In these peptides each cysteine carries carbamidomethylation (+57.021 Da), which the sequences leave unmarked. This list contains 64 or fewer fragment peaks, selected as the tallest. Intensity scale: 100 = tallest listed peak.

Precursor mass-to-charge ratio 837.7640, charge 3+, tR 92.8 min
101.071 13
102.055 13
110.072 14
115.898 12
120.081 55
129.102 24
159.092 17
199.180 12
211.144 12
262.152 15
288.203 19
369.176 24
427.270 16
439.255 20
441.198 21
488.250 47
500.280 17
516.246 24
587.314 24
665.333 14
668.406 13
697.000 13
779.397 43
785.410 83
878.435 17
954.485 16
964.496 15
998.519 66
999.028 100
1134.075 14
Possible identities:
#1 FPDGVPLLDPIDDMGIQDQGLKK (weak, 60%)
Neutral mass: 2510.270 Da
Labelled peaks:
101.071 → Q immonium
120.081 → F immonium
129.102 → y1-H2O
369.176 → int. PDGV
439.255 → int. PLLD
441.198 → int. DPID
488.250 → a5
516.246 → b5
779.397 → y14^2
954.485 → b9
998.519 → y18^2
999.028 → y18^2 iso1
1134.075 → y21^2

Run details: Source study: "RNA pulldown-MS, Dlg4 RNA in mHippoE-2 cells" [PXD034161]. Source organism: Mus musculus. The sample: strain: mHippoE-2; material: hippocampal cell line lysate; extract: RNA pulldown, streptavidin-agarose, biotin elution. The digesting enzyme was trypsin. Acquisition was done on Q Exactive HF.